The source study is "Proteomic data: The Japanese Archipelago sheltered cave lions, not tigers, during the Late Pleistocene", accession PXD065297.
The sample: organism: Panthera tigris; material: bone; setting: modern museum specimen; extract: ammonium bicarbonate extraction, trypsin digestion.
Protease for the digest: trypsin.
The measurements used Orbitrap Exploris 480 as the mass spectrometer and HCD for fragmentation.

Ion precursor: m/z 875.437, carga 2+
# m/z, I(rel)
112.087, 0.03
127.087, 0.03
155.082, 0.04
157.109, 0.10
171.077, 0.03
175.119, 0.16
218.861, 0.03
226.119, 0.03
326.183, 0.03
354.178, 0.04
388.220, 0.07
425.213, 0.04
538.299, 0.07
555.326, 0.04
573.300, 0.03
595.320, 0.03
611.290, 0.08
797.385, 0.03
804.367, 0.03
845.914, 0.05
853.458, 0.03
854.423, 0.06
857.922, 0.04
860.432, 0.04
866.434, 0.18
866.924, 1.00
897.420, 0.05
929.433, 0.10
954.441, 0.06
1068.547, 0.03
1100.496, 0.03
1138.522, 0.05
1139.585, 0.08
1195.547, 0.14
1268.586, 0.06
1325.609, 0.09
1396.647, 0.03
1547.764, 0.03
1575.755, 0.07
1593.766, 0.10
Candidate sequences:
* RGPNGEAGSAGPSGPP(+15.99)GLR - less likely, 35%
* none of these - more likely than not, 65%
Precursor neutral mass: 1748.859 Da
Assignments:
866.924	precursor-17^2+
866.434	precursor-18^2+
175.119	y1
1195.547	b14
1593.766	y18
157.109	y1-18
1139.585	y13
611.290	b6
538.299	y5-17
1575.755	b18
954.441	b11
1138.522	b13
897.420	b10
555.326	y5
155.082	int GP
127.087	int GP-28
171.077	int P(+15.99)G
1068.547	y12
226.119	int AGP
853.458	y9
1547.764	a18
797.385	y18^2+
595.320	y6-17
112.087	imm R-17